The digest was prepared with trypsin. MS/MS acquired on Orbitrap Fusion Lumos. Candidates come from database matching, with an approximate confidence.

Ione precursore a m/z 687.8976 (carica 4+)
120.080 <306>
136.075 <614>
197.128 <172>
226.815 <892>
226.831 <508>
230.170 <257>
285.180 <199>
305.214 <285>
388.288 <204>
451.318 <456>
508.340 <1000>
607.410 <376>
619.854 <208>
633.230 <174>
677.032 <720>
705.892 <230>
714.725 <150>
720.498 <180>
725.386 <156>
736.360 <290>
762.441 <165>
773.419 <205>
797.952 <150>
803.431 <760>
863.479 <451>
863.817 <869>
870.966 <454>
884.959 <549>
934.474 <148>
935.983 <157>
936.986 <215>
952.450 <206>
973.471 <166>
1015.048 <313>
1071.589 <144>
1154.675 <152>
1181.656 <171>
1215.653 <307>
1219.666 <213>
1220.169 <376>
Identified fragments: y1 = 451.318; y2 = 508.340; y3 = 607.410; y4 = 720.498; y8 = 1154.675; b5^2 = 619.854; b7^2 = 705.892; b8^2 = 762.441; b9^2 = 797.952; b13^2 = 1015.048; b14^2 = 1071.589; intact tag = 305.214
Suggested sequence: (+304.21)-WK(+304.21)EGEATLAPSLDLVGK(+304.21) plus a sodium ion in place of a proton (+21.982 Da), site not determined
Reliability: good, 90%
Alternative assignments: none close